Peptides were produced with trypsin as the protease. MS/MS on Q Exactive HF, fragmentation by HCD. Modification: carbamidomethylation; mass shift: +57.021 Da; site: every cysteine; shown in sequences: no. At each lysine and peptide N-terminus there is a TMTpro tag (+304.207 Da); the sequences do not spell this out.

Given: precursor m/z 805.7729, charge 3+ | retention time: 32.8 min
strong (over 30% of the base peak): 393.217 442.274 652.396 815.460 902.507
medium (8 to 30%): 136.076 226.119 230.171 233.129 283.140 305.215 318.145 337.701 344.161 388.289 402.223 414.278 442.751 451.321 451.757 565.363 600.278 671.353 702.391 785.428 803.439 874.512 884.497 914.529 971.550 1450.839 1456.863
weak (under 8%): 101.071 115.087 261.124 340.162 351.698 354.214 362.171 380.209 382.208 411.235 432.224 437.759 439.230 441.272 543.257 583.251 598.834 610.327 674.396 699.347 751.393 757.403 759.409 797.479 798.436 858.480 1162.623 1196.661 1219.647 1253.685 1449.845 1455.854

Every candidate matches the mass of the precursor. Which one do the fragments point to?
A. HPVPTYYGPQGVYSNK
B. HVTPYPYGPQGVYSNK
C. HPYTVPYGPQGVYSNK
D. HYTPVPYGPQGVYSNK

C, peptide HPYTVPYGPQGVYSNK.

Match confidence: confident, 99%
Peaks accounted for: 451.321: y1 +K | 565.363: y2 +N | 652.396: y3 +S | 815.460: y4 +Y | 914.529: y5 +V | 971.550: y6 +G | 1196.661: y8 +PQ | 598.834: y8 2+ | 1253.685: y9 +G | 757.403: y11 2+ +PY | 442.274: b1 +H | 702.391: b3 +PY | 351.698: b3 2+ | 803.439: b4 +T | 402.223: b4 2+ | 902.507: b5 +V | 451.757: b5 2+ | 1162.623: b7 +PY | 1219.647: b8 +G | 610.327: b8 2+ | 751.393: b11 2+ +PQG | 798.436: y4-NH3 | 785.428: b4-H2O | 393.217: b4-H2O 2+ | 884.497: b5-H2O | 442.751: b5-H2O 2+ | 414.278: a1 | 674.396: a3 | 874.512: a5 | 226.119: internal-PQ | 233.129: internal-PY-CO | 261.124: internal-PY | 283.140: internal-GPQ | 318.145: internal-PYG | 340.162: internal-GPQG | 344.161: internal-PYT-H2O | 362.171: internal-PYT | 382.208: internal-PQGV | 543.257: internal-PYGPQ | 600.278: internal-PYGPQG | 101.071: immonium Q | 136.076: immonium Y | 305.215: tag ion